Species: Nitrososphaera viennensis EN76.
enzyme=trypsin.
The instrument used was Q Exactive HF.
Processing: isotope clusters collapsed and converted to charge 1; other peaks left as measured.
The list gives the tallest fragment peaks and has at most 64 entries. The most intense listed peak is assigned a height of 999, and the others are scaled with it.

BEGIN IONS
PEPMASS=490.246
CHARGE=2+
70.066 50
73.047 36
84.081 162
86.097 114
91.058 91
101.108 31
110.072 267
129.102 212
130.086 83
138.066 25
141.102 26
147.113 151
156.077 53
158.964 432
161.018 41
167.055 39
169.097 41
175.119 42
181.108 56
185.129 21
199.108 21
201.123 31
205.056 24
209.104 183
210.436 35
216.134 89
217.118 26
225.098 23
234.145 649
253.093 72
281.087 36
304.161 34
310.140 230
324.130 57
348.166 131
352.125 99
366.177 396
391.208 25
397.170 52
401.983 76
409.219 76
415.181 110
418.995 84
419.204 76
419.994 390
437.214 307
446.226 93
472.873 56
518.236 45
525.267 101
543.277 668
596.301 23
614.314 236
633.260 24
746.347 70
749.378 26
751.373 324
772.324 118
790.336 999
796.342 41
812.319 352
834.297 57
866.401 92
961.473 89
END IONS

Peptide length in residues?
9 amino acid residues.

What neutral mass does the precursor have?
978.477 Da, where the mass equals 2 times (m/z − 1.00728).

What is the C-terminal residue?
It is lysine (K).

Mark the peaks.
ion	m/z
y1	147.113
y2	234.145
y4	446.226
y5	543.277
y6	614.314
y7	751.373
y8	866.401
b3	366.177
b4	437.214
b7	746.347
y1-H2O	129.102
y1-NH3	130.086
y2-H2O	216.134
y2-NH3	217.118
y5-H2O	525.267
y6-H2O	596.301
b3-H2O	348.166
b4-H2O	419.204
a2	201.123
a4	409.219
int(AP-CO)	141.102
int(AP)	169.097
int(HA-CO)	181.108
int(HA)	209.104
int(DH-CO)	225.098
int(DH)	253.093
int(PPD)	310.140
int(DHA)	324.130
int(PPDS)	397.170
imm. P	70.066
imm. K-NH3	84.081
imm. L/I	86.097
imm. K	101.108
imm. H	110.072

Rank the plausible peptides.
{"LDHAPPDSK": "99%"}

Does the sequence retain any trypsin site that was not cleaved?
No, none.